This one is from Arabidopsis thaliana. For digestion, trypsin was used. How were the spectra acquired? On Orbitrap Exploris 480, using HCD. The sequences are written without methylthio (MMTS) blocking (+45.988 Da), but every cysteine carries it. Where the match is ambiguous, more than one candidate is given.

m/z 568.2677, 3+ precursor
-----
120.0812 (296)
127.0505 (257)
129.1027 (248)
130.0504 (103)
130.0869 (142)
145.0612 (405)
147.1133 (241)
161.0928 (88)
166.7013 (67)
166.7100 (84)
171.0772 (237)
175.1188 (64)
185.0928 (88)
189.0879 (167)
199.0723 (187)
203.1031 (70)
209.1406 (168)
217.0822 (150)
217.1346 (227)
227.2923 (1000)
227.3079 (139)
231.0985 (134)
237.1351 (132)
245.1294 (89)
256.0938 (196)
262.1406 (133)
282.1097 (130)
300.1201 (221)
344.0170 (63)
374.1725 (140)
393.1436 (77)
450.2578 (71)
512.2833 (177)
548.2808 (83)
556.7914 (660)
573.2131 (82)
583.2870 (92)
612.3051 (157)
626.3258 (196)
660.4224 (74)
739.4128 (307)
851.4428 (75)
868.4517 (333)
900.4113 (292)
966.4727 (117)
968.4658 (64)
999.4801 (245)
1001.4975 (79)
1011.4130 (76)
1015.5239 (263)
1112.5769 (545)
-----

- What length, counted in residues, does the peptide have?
  The peptide has 15 residues.

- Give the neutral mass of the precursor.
  With 1.00728 as the proton mass, (m/z − 1.00728) × 3 = 1701.781 Da.

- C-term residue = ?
  The residue is lysine (K).

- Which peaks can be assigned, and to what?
  120.0812 -> immonium F; 127.0505 -> b2-H2O; 129.1027 -> y1-H2O; 130.0869 -> y1-NH3; 145.0612 -> b2; 147.1133 -> y1; 161.0928 -> ST-CO internal; 171.0772 -> ST-H2O internal; 189.0879 -> ST internal; 199.0723 -> SE-H2O internal; 203.1031 -> TE-CO internal; 217.0822 -> SE internal; 217.1346 -> PF-CO internal; 231.0985 -> TE internal; 245.1294 -> PF internal; 256.0938 -> b3-H2O; 262.1406 -> y2; 374.1725 -> EPF internal; 512.2833 -> y4; 548.2808 -> y9-NH3(2+); 556.7914 -> y9(2+); 573.2131 -> b6-H2O; 612.3051 -> y10-H2O(2+); 626.3258 -> y5; 739.4128 -> y6; 868.4517 -> y7; 1015.5239 -> y8; 1112.5769 -> y9

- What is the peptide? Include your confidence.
  * GSESTEPFEINHLDK: high, 99%

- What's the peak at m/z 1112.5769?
  m/z 1112.5769 is y9: the last 9 residues (PFEINHLDK), charge 1+.

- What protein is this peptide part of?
  Jacalin-related lectin 16 (JAL16, O80735), residues 148 to 162 (not unique: other genes encoding it, 3).